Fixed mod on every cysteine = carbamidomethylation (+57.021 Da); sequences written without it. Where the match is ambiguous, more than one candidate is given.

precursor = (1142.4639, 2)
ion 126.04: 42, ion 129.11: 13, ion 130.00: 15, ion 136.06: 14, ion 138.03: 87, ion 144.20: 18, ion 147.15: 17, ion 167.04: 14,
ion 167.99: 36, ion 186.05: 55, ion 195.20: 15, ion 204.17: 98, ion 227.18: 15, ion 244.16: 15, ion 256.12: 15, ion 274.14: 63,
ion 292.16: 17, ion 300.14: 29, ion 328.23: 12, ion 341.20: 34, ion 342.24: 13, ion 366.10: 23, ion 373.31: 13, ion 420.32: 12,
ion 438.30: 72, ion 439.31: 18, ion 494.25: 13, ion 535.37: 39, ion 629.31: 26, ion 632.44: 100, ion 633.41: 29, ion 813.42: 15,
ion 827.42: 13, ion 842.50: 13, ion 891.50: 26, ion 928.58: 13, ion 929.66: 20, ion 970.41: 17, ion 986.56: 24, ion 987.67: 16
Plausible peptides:
#1 DDPSDVT(ph)DEDEGPAEPPPPPK 0.70
#2 DDPS(ph)DVTDEDEGPAEPPPPPK 0.25
Taxon: Homo sapiens
Observed mass: 2282.913 Da
Peak annotations, taking the likeliest candidate:
m/z 129.11: y1-H2O
m/z 147.15: y1
m/z 227.18: y2-NH3
m/z 244.16: y2
m/z 300.14: a3
m/z 328.23: b3
m/z 341.20: y3
m/z 420.32: y4-H2O
m/z 438.30: y4
m/z 439.31: y4 isotope
m/z 494.25: y10++
m/z 535.37: y5
m/z 629.31: b6
m/z 632.44: y6
m/z 633.41: y6 isotope
m/z 827.42: b8-H3PO4
m/z 929.66: y9
m/z 986.56: y10
m/z 987.67: y10 isotope

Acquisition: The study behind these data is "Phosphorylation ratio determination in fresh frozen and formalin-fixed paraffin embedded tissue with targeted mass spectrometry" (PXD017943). The sample was prepared from Homo sapiens. The sample: material: fresh frozen brain tissue; clinical group: normal brain. Which instrument? Orbitrap Fusion Lumos. Fragment m/z values are accurate only to about 0.5.